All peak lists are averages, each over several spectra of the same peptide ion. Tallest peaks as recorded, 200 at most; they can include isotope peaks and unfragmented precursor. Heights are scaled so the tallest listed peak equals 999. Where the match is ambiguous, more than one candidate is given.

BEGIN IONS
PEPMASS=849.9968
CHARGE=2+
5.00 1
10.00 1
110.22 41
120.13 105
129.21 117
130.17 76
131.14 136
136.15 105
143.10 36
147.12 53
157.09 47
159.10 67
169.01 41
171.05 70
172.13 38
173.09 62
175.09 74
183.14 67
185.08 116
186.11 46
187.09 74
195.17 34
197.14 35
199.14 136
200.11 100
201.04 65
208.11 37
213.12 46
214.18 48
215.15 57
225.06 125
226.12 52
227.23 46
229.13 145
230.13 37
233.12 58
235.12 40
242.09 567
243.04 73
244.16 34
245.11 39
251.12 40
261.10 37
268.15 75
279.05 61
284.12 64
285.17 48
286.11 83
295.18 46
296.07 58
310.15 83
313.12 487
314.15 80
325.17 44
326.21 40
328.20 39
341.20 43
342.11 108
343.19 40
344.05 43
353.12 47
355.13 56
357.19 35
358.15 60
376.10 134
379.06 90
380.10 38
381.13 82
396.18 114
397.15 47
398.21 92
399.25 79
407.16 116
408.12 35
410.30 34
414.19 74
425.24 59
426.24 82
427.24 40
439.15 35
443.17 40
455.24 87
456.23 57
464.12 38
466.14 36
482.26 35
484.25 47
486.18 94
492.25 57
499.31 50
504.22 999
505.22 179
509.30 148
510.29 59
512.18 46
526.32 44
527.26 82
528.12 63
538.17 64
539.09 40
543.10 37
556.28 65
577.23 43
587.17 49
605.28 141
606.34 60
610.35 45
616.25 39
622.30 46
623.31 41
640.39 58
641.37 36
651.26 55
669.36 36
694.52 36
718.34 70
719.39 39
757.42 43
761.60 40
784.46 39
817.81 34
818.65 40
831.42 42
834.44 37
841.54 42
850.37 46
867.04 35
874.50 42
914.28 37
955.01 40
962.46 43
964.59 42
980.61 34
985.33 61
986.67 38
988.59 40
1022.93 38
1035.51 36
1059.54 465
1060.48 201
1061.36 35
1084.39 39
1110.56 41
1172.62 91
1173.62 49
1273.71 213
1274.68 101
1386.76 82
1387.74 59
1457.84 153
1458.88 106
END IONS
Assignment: IQAITLPMILTPPYK - 0.99
PTMs: none
Order not shown by the fragments: I1-Q2
Peak identities: y1 147.12; y2 310.15; y3 407.16; y4 504.22; y5 605.28; y6 718.34; y7 831.42; y8 962.46; y9 1059.54; y10 1172.62; y11 1273.71; y12 1386.76; y13 1457.84; b2 242.09; b3 313.12; b4 426.24; b5 527.26; b6 640.39; y4-H2O 486.18; b2-NH3 225.06; b3-H2O 295.18; b3-NH3 296.07; b5-H2O 509.30; b6-H2O 622.30; b9-NH3 964.59; a2 214.18; a4 398.21; a5 499.31; immonium Y 136.15; y4 iso1 505.22; y5 iso1 606.34; y9 iso1 1060.48; y10 iso1 1173.62; y12 iso1 1387.74; y13 iso1 1458.88

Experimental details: The sample was obtained from Zea mays. Precursors were fragmented using HCD. MS2 resolution: low (0.5 m/z tolerance).